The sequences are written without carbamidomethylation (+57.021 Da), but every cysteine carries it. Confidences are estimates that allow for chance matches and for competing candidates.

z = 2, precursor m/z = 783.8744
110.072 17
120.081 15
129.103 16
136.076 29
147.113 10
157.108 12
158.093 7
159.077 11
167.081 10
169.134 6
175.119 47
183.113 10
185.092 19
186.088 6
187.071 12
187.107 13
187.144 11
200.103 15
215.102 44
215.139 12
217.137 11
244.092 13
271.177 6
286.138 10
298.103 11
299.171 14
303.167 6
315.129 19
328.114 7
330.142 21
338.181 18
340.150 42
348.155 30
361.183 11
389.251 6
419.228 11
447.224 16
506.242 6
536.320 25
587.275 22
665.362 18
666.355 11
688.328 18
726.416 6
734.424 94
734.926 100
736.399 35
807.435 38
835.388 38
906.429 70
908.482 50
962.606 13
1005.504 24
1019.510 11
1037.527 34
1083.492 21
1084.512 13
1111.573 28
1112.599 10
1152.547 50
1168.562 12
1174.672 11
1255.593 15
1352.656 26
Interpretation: VDAQDETAAEFTLR picked at isotope +1
P(correct): 0.90
Runners-up: none in contention
Share of listed intensity explained: 36%; Protein: EMILIN-1 (EMILIN1, Q9Y6C2); Species: Homo sapiens
Identified fragments: 120.081 (imm. F) | 157.108 (y1-H2O) | 158.093 (y1-NH3) | 175.119 (y1) | 187.107 (a2) | 215.102 (b2) | 271.177 (y2-NH3) | 286.138 (b3) | 315.129 (internal DAQ) | 330.142 (internal AEF-H2O) | 348.155 (internal AEF) | 389.251 (y3) | 536.320 (y4) | 665.362 (y5) | 736.399 (y6) | 807.435 (y7) | 908.482 (y8) | 1019.510 (y9-H2O) | 1037.527 (y9) | 1152.547 (y10)

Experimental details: Sample origin: Homo sapiens. Sample conditions: material: colon mucosa biopsy; clinical group: rheumatoid arthritis, gastrointestinal healthy; method: label-free LC-MS/MS, Q Exactive Plus, positive DDA. The digesting enzyme was trypsin. Fragmentation mode: HCD.